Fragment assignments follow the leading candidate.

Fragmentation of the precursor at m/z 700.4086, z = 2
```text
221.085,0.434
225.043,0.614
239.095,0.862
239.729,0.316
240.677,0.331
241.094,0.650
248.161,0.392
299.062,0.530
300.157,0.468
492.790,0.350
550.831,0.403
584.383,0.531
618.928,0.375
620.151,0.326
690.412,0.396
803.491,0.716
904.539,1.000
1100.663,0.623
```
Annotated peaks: y2 = 248.161 | y5 = 690.412 | y6 = 803.491 | y7 = 904.539 | y9 = 1100.663 | y9²⁺ = 550.831 | b3 = 300.157
Peptide matches:
1. LADPVTLK[Lactyl]IETK | low

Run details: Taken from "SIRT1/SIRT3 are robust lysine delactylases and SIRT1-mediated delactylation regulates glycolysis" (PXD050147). The sample material stems from Homo sapiens. Experimental condition: strain: HepG2; material: cells; health: hepatoblastoma; genotype: wild type; extract: lysine lactylation peptide enrichment (pan anti-Kla). The protein sample was treated with trypsin for digestion. Measured on Q Exactive HF (HCD).